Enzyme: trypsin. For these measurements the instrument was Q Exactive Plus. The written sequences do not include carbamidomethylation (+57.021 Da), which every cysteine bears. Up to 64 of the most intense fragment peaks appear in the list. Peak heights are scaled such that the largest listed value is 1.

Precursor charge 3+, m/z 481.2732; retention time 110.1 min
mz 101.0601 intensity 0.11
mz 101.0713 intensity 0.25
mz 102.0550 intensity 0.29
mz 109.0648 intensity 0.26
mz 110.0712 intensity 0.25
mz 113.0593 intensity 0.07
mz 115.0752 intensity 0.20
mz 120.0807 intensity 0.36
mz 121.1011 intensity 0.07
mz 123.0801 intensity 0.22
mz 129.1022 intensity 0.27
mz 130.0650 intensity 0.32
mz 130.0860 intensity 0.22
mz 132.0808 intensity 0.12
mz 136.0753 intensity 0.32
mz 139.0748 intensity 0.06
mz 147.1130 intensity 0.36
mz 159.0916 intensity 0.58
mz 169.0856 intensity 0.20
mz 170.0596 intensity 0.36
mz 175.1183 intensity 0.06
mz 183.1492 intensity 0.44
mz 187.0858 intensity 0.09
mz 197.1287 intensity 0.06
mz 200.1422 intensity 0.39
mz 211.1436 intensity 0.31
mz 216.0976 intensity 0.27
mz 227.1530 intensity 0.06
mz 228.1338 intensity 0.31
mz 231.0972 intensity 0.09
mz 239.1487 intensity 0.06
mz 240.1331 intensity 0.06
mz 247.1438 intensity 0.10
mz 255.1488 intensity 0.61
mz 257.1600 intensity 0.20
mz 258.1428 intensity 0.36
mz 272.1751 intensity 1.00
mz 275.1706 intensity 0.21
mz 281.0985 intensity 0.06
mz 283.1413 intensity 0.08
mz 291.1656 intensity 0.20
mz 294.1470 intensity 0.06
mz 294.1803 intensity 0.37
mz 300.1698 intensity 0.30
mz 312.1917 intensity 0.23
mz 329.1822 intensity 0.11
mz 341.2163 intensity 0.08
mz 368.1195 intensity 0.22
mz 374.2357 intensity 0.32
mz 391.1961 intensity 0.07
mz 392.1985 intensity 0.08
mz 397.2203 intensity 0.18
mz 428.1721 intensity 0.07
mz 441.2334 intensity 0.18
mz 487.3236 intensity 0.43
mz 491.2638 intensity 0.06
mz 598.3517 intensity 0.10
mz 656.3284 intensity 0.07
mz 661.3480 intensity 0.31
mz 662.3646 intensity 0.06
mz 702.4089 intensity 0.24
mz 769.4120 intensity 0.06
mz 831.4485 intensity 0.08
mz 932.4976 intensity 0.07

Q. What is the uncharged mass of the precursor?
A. Subtract 1.00728 from the m/z and multiply the result by 3: 1440.798 Da.

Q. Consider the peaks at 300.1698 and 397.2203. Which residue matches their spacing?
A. The gap comes to 97.0505. The residue that fits is proline (P), residue mass 97.0528.

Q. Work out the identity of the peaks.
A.
immonium Q	101.0713
immonium E	102.0550
y1-H2O	129.1022
y1-NH3	130.0860
y1	147.1130
immonium W	159.0916
y2-H2O	257.1600
y2-NH3	258.1428
a2	272.1751
y2	275.1706
PLT-H2O internal	294.1803
b2	300.1698
PLT internal	312.1917
SQI internal	329.1822
QIV internal	341.2163
y3	374.2357
b3	397.2203
PLTE internal	441.2334
y4	487.3236
y5-NH3	598.3517
y6	702.4089
y7	831.4485
y8	932.4976

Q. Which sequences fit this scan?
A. WLPLTESQIVQK
How sure: firm, 99%
Alternatives: -

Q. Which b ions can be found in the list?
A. b2 and b3.

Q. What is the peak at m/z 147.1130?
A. m/z 147.1130 is labelled y1, which refers to the last residue (K), charge 1+.